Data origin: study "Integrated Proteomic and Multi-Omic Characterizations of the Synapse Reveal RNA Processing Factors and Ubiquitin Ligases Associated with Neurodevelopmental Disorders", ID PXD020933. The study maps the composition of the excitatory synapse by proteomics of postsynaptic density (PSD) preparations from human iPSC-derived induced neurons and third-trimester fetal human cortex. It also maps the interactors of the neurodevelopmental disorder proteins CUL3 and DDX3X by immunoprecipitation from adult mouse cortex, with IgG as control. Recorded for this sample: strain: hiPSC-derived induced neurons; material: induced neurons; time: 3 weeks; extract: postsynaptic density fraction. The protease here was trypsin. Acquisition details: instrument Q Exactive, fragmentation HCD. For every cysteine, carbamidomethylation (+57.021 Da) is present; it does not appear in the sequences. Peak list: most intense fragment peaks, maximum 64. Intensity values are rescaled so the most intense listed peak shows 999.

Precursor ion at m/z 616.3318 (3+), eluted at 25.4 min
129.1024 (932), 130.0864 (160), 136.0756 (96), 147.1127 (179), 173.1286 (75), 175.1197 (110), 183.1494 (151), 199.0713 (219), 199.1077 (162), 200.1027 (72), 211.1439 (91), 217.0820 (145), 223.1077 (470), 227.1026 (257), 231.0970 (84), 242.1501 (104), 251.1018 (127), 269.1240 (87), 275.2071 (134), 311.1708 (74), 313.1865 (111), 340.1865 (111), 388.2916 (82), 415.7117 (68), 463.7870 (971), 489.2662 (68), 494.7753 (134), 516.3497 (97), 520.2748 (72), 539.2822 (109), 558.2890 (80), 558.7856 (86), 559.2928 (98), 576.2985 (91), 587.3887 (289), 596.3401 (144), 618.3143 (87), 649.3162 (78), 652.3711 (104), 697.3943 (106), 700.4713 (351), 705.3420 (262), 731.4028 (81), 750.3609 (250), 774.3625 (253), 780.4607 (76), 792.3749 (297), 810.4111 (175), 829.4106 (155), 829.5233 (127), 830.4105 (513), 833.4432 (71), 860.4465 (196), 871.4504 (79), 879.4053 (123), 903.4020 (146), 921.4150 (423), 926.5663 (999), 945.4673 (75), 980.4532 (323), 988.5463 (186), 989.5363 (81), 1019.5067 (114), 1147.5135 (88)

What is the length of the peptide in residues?
It contains 17 residues.

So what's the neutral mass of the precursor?
Neutral mass = 3 × (m/z − 1.00728) = 1845.974 Da.

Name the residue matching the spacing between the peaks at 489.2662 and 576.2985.
A residue mass of 87.0320, that of serine (S), matches the observed gap of 87.0323.

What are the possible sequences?
KVSSSSESEPELAQLKK (prob. 99%)

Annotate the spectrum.
y1 = 147.1127; y2 = 275.2071; y3 = 388.2916; y4 = 516.3497; y5 = 587.3887; y6 = 700.4713; y8 = 926.5663; y8++ = 463.7870; y15++ = 810.4111; b5 = 489.2662; b6 = 576.2985; b7 = 705.3420; b8 = 792.3749; b9 = 921.4150; b11 = 1147.5135; y1-H2O = 129.1024; y1-NH3 = 130.0864; b2-NH3 = 211.1439; b6-H2O = 558.2890; b8-H2O = 774.3625; b9-H2O = 903.4020; internal-SE-H2O = 199.0713; internal-EP-CO = 199.1077; internal-AQ = 200.1027; internal-SE = 217.0820; internal-EP = 227.1026; internal-QL = 242.1501; internal-LAQ = 313.1865; internal-PEL = 340.1865; internal-PELAQ = 539.2822

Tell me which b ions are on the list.
b5, b6, b7, b8, b9 and b11.

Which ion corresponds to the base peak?
m/z: 926.5663 | Ion: y8 | Description: the last 8 residues (PELAQLKK), charge 1+